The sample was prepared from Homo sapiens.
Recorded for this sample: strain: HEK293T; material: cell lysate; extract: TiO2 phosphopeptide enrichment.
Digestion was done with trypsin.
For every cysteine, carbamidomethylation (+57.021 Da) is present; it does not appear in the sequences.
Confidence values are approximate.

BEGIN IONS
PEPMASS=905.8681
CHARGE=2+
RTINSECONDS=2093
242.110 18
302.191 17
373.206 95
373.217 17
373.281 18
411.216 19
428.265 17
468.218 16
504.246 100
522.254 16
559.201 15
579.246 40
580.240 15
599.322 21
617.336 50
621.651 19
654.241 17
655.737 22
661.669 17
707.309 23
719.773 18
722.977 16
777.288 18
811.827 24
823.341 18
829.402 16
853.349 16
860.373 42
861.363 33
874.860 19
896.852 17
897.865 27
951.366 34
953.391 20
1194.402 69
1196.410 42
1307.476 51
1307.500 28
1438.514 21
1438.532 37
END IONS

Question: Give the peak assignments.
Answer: b4 373.206, b5 504.246, AMIY[+79.9663] internal 559.201, y5 579.246, b6-H2O 599.322, b6 617.336, y10++ 654.241, y6 707.309, y11++ 719.773, y13++ 811.827, y14-H2O++ 853.349, b7 860.373, prec-H2O++ 896.852, y8 951.366, y9 1194.402, y10 1307.476, y11 1438.532

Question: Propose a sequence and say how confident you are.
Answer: STLAMIY[+79.9663]EDQGDMEK 0.98

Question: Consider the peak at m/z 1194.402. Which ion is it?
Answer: The peak at m/z 1194.402 is the ion y9, which here means the last 9 residues (YEDQGDMEK), charge 1+.

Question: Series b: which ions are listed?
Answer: b4, b5, b6 and b7.

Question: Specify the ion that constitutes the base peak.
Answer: The ion b5 gives the peak at m/z 504.246; it corresponds to the first 5 residues (STLAM), charge 1+.